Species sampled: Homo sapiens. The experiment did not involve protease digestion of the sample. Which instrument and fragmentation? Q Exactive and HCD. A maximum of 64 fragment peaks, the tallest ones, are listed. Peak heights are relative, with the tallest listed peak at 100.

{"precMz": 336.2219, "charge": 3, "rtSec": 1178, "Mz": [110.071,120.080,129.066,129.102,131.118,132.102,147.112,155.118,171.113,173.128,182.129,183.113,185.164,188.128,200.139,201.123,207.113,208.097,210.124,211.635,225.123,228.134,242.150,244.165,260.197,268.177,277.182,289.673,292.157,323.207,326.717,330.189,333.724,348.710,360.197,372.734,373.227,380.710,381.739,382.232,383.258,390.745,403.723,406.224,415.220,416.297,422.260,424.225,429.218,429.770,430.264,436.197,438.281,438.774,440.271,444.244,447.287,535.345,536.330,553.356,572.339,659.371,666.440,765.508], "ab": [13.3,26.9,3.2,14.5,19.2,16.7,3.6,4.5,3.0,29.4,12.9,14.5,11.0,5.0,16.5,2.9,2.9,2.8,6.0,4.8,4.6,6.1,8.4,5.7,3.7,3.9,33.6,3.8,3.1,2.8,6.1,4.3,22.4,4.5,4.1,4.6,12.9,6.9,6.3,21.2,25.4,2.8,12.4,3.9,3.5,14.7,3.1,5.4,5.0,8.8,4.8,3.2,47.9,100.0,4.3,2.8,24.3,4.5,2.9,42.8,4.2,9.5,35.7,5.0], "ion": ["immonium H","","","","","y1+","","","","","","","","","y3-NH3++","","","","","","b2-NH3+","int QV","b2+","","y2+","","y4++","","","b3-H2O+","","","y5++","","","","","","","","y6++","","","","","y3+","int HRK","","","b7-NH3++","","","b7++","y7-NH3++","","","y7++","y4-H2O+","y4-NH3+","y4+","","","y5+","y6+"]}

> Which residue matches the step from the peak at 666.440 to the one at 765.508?
The spacing comes out at 99.068. That corresponds to valine (V), residue mass 99.068.

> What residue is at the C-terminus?
That is leucine or isoleucine (L/I).

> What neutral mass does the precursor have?
1005.644 Da, which is the difference m/z − 1.00728 multiplied by 3.

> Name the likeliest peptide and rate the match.
LQVLHRKL - 99%

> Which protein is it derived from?
Nucleolar protein 9 (NOP9, Q86U38), residues 285 to 292.

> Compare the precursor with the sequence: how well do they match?
The theoretical m/z is 336.2222, which gives an error of -0.9 ppm.